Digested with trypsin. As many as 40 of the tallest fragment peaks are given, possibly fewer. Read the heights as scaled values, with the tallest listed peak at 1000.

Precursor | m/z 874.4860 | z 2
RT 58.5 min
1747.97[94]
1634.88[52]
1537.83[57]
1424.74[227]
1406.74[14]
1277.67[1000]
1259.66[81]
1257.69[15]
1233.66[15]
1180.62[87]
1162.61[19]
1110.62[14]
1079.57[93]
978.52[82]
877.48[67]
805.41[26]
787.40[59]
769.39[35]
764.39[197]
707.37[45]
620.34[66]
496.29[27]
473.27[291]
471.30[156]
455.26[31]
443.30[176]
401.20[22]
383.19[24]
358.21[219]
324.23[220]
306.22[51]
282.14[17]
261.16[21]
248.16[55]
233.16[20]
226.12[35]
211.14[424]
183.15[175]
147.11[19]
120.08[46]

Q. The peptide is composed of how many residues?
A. 16 residues long.

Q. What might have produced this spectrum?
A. LPLFPTTTIGSFPQTK (99%)

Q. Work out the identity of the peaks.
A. Imm-F = 120.08 | y1 = 147.11 | a2 = 183.15 | b2 = 211.14 | internal PQ = 226.12 | internal LF-CO = 233.16 | y2 = 248.16 | internal LF = 261.16 | b3-H2O = 306.22 | b3 = 324.23 | internal PLF = 358.21 | internal PTTT = 401.20 | a4 = 443.30 | y4-H2O = 455.26 | b4 = 471.30 | y4 = 473.27 | y5 = 620.34 | y6 = 707.37 | y7 = 764.39 | y8 = 877.48 | y9 = 978.52 | y10 = 1079.57 | b11-H2O = 1110.62 | y11-H2O = 1162.61 | y11 = 1180.62 | b12-H2O = 1257.69 | y12-H2O = 1259.66 | y12 = 1277.67 | y13-H2O = 1406.74 | y13 = 1424.74 | y14 = 1537.83 | y15 = 1634.88 | prec = 1747.97

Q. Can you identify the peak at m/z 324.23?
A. Peak m/z 324.23 -> b3: the first 3 residues (LPL), charge 1+.

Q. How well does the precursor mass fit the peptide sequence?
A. Referenced to the computed m/z of 874.4851, the error is +1.0 ppm.

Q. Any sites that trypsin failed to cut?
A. No missed sites.